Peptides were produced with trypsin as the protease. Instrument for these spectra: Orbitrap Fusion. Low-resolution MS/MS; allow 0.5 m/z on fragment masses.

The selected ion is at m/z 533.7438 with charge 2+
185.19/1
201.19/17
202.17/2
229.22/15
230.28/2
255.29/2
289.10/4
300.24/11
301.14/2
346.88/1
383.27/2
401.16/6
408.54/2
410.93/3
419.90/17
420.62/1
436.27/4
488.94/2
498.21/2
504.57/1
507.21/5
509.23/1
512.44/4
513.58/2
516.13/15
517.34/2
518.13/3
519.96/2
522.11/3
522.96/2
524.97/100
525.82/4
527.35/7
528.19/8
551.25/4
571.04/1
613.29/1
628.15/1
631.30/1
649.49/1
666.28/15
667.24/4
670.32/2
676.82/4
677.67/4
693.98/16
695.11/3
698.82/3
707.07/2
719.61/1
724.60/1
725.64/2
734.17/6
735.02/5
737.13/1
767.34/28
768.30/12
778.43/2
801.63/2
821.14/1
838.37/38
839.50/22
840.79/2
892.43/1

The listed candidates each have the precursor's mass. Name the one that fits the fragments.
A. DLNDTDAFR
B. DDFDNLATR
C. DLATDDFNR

DLATDDFNR, labeled C. Totals of matched b and y ions: 5 for A, 3 for B and 14 for C.

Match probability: 99%
Peak assignments: 289.10 y2+ | 436.27 y3+ | 551.25 y4+ | 666.28 y5+ | 767.34 y6+ | 838.37 y7+ | 419.90 y7++ | 229.22 b2+ | 300.24 b3+ | 401.16 b4+ | 516.13 b5+ | 498.21 b5-H2O+ | 201.19 a2+ | 524.97 precursor-H2O++ | 667.24 y5+ M+1 | 768.30 y6+ M+1 | 839.50 y7+ M+1